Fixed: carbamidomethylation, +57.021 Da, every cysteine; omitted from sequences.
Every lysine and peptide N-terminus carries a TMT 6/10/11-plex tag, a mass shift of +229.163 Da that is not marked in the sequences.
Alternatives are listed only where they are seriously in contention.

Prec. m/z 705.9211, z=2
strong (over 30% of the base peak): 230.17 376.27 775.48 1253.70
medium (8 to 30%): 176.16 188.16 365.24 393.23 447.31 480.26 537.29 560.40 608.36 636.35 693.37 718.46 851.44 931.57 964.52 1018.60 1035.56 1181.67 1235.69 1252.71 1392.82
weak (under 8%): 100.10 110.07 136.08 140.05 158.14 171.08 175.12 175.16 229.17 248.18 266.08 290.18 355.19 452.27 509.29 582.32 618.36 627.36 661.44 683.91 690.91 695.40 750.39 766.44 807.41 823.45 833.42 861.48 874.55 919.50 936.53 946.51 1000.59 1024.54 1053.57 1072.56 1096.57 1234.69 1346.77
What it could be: {"YSGVGGTLAK": "99%"}
Mods: only the fixed ones | Monoisotopic mass: 1409.8284 Da | Precursor error: -0.5 ppm | Bond coverage: 9 of 9 | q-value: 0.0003 | From protein: Mitochondrial carrier protein (NEMVEDRAFT_v1g128500, A7SR69) | Position in protein: 34-43 | Observed mass: 1409.828 Da
Peak labels: 136.08 -> imm Y | 230.17 -> cleaved tag | 365.24 -> a1 | 376.27 -> y1 | 393.23 -> b1 | 447.31 -> y2 | 452.27 -> a2 | 480.26 -> b2 | 509.29 -> a3 | 537.29 -> b3 | 560.40 -> y3 | 608.36 -> a4 | 636.35 -> b4 | 661.44 -> y4 | 693.37 -> b5 | 718.46 -> y5 | 750.39 -> b6 | 775.48 -> y6 | 823.45 -> a7 | 851.44 -> b7 | 874.55 -> y7 | 931.57 -> y8 | 936.53 -> a8 | 946.51 -> b8-H2O | 964.52 -> b8 | 1000.59 -> y9-H2O | 1018.60 -> y9 | 1035.56 -> b9

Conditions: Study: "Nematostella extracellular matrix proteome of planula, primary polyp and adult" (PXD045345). Organism of origin: Nematostella vectensis. Experimental condition: material: decellularized mesoglea (extracellular matrix). The proteins were cleaved with trypsin. Acquisition instrument: Q Exactive.